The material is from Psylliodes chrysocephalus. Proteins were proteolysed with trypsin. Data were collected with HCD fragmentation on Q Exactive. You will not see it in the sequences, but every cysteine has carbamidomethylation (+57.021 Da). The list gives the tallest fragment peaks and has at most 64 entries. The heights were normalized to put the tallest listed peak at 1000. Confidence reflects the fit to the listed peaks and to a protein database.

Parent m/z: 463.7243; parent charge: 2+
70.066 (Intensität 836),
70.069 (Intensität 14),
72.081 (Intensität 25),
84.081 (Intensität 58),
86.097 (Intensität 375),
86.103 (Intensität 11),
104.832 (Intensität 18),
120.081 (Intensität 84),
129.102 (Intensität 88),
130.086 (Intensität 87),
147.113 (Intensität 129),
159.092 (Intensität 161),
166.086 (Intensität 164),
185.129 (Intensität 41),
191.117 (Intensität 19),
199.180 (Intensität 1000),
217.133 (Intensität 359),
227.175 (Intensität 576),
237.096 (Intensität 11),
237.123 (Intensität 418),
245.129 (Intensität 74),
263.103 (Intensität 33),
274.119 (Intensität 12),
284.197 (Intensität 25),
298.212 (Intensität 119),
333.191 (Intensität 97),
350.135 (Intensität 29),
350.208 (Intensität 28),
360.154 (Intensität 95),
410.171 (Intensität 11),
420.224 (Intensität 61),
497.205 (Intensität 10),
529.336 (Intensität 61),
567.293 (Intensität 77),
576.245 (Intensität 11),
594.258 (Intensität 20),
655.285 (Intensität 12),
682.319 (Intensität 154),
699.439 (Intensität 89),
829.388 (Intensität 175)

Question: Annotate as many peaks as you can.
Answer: imm(P) 70.066, imm(K-17) 84.081, imm(F) 120.081, y1-18 129.102, y1-17 130.086, y1 147.113, imm(W) 159.092, a2 217.133, b2 245.129, FD internal 263.103, SW internal 274.119, y2 333.191, DFS internal 350.135, b3 360.154, FDF internal 410.171, y3 420.224, FDFS internal 497.205, y4 567.293, b5-18 576.245, b5 594.258, y5 682.319, y6 829.388

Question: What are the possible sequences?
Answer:
* PFDFSWK, probability 99%